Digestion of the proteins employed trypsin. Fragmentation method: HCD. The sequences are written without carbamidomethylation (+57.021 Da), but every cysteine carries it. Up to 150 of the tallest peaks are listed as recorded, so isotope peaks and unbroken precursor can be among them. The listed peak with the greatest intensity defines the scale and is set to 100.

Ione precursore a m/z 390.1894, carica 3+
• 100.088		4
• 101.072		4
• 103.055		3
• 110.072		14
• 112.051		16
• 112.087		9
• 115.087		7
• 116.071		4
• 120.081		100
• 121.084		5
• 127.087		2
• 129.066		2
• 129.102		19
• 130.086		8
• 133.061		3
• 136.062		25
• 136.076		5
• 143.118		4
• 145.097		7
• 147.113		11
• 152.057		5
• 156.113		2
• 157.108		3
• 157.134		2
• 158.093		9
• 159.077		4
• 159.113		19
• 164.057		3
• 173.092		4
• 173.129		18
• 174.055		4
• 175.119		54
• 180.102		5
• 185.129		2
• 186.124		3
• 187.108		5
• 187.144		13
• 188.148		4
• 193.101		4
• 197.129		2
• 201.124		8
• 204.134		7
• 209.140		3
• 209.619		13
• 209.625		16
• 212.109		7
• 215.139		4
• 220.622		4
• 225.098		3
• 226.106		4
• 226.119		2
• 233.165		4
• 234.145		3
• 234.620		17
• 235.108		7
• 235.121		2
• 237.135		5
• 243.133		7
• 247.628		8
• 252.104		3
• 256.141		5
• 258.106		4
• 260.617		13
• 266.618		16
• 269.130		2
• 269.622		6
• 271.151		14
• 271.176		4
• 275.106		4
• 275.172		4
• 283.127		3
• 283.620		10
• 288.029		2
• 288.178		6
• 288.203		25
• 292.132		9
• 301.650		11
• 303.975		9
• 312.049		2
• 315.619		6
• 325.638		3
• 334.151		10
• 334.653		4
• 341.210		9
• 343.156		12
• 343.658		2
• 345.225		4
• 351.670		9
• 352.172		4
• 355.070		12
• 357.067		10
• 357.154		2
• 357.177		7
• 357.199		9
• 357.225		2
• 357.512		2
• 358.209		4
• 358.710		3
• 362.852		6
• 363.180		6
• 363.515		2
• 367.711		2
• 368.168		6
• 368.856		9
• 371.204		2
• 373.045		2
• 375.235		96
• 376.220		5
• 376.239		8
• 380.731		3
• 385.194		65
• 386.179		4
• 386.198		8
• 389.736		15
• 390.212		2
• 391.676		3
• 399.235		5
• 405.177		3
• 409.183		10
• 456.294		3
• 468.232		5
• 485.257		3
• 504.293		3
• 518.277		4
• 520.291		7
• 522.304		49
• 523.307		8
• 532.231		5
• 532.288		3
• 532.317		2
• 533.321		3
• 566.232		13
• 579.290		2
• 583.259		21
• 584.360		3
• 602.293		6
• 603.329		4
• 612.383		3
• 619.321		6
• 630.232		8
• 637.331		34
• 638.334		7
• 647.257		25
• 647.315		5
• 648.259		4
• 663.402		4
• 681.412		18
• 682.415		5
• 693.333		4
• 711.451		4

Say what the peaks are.
112.087 [immonium R-NH3], 120.081 [immonium F], 121.084 [immonium F isotope], 157.108 [y1-H2O], 158.093 [y1-NH3], 173.129 [int(SI-CO)], 175.119 [y1], 193.101 [b3²⁺], 201.124 [int(SI)], 235.108 [int(FS)], 258.106 [b4-NH3²⁺], 266.618 [b4²⁺], 271.151 [b2], 271.176 [y2-NH3], 288.203 [y2], 315.619 [b5-NH3²⁺], 357.199 [a3], 357.225 [y3-H2O], 358.209 [y3-NH3], 368.168 [b3-NH3], 368.856 [prec-CH4SO³⁺], 375.235 [y3], 376.239 [y3 isotope], 385.194 [b3], 386.198 [b3 isotope], 468.232 [b4-CH4SO], 504.293 [y4-H2O], 522.304 [y4], 523.307 [y4 isotope], 532.231 [b4], 583.259 [b5-CH4SO], 619.321 [y5-H2O], 630.232 [b5-NH3], 637.331 [y5], 638.334 [y5 isotope], 647.257 [b5], 648.259 [b5 isotope]

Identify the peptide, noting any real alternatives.
RNNM(ox)DFSIR (very strong, 99%)
Looks chimeric with: HVGDLGNVTAGK [z=3] - 147.113 [y1], 204.134 [y2], 237.135 [b2], 275.172 [y3], 376.220 [y4], 409.183 [b4], 579.290 [b6], 693.333 [b7]